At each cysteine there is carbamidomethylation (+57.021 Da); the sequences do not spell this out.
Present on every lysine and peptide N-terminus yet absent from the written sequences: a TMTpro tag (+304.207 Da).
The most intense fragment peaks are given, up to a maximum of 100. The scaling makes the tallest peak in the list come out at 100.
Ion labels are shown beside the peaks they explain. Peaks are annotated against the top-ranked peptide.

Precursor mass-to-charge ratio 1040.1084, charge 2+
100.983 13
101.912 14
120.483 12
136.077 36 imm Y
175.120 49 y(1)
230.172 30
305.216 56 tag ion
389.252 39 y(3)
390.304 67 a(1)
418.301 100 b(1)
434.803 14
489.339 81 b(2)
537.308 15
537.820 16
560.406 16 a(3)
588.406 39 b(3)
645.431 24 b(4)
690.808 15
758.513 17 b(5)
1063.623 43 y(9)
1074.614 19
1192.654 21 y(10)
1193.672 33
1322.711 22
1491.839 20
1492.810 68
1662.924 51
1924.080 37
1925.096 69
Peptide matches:
1. IAVGLEEGLYVIELTR (99%)
Mods: only the fixed ones
Elemental formula: C89[13C]7H160N20[15N]2O28
Monoisotopic mass: 2078.1948 Da
Precursor error: +3.6 ppm
Intensity explained: 57%
Cleavages seen: 9 of 15
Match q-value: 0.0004
Protein's organism: Mus musculus
Neutral mass: 2078.202 Da

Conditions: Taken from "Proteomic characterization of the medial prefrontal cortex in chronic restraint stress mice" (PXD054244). Origin (species): Mus musculus. Recorded for this sample: material: medial prefrontal cortex. Proteolysis: trypsin. MS/MS acquired on Orbitrap Fusion Lumos.